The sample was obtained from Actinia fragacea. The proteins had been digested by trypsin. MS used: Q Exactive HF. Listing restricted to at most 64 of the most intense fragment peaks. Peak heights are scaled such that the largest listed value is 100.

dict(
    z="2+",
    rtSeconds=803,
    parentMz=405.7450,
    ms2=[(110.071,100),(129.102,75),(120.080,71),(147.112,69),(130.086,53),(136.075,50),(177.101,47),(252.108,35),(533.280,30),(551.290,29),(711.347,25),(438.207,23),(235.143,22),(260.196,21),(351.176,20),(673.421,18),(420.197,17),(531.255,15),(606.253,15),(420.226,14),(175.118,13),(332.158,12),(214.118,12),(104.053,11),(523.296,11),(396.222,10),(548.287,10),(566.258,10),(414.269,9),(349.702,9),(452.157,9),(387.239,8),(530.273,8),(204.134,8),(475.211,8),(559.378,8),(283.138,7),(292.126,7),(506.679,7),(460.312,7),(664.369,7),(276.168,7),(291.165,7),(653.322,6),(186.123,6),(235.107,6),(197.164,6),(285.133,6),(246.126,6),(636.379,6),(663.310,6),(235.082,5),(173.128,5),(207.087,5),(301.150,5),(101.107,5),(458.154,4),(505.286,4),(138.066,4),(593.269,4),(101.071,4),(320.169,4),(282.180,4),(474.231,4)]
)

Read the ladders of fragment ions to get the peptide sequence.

The precursor ion (m/z 405.7450, charge 2+) has a neutral mass of 809.475 Da.

The y ladder begins at 19.018 (water plus a proton) and is read from the C-terminus:
y1 147.112: +128.094 = K
y2 260.196: +113.084 = L/I
y4 460.312: +200.116 = a gap (could be L/I + S, or T + V, in either order)
y5 559.378: +99.066 = V
y6 673.421: +114.043 = N
MH+ minus the last y ion: 137.06 = H

The b-ion series, read from the N-terminus, with a start of 1.007 (one proton):
b2 252.108: +251.101 = a gap (could be H + N, in either order)
b3 351.176: +99.068 = V
b4 438.207: +87.031 = S
b5 551.290: +113.083 = L/I
b6 664.369: +113.079 = L/I
Whole peptide (MH+, less water) minus the last b ion: 128.10 = K

The matched sequence, HNVSLLK, has a theoretical mass of 809.476 Da. These steps cannot tell L from I.

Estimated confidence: 99%
Peak assignments: immonium K (101.107) | immonium H (110.071) | y1-H2O (129.102) | y1-NH3 (130.086) | y1 (147.112) | internal NV-CO (186.123) | internal NV (214.118) | b2-NH3 (235.082) | b2 (252.108) | y2 (260.196) | internal NVS-H2O (283.138) | internal NVS (301.150) | b3 (351.176) | b4-H2O (420.197) | b4 (438.207) | y4 (460.312) | a5 (523.296) | b5-H2O (533.280) | b5 (551.290) | y5 (559.378) | a6 (636.379) | b6 (664.369) | y6 (673.421)